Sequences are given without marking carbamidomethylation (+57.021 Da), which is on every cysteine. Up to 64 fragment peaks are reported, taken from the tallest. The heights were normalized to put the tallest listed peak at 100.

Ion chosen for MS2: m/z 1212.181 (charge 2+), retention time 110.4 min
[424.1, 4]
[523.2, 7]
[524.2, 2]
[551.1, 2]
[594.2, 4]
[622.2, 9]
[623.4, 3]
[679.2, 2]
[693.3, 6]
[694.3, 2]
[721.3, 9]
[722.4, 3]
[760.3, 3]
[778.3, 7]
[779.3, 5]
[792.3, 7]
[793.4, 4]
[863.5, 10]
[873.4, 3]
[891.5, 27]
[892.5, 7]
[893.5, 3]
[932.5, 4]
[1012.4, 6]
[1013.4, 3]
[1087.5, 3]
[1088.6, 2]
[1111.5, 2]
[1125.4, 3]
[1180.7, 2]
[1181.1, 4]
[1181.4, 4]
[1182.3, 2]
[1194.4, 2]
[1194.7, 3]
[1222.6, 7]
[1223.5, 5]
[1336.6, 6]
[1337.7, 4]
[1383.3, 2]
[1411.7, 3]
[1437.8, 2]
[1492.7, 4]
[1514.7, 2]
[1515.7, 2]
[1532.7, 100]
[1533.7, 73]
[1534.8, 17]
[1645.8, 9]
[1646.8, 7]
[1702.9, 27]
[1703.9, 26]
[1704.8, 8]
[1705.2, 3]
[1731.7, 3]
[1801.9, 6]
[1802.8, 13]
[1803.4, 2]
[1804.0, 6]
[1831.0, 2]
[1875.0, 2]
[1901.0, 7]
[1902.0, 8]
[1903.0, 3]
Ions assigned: 1532.7 -> y15; 1533.7 -> y15 iso1; 891.5 -> b10; 1702.9 -> y17; 1703.9 -> y17 iso1; 863.5 -> a10; 1645.8 -> y16; 622.2 -> b7; 721.3 -> b8; 1902.0 -> y19 iso1; 1646.8 -> y16 iso1; 892.5 -> b10 iso1; 778.3 -> b9; 523.2 -> b6; 1222.6 -> y12; 1901.0 -> y19; 693.3 -> y7; 1336.6 -> y13; 1012.4 -> y10; 1223.5 -> y12 iso1; 424.1 -> b5; 594.2 -> y6; 1337.7 -> y13 iso1; 1013.4 -> y10 iso1; 623.4 -> b7 iso1; 1087.5 -> b12; 1125.4 -> y11; 1411.7 -> b15; 722.4 -> b8 iso1; 1514.7 -> y15-H2O; 694.3 -> y7 iso1; 524.2 -> b6 iso1; 1088.6 -> b12 iso1
Call: PGGVIVVVGLPVNPIGFDVSTASTK (almost certain, 99%)
Calculated mass: 2422.3472 Da; Cleavages seen: 12 of 24; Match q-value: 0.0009; Observed mass: 2422.347 Da; Order taken from the database: P1-I5, P11-V12, G16-D18, S20-K25

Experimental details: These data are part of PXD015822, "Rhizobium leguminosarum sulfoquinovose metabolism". This sample is of Rhizobium cf. leguminosarum origin. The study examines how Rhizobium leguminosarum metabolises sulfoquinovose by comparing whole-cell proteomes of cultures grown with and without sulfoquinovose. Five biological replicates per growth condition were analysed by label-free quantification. The sample: material: whole cell lysate; treatment: sulfoquinovose. Proteolysis was carried out with trypsin. How were the spectra acquired? On LTQ Orbitrap Elite, using CID. Fragment m/z values are accurate only to about 0.5.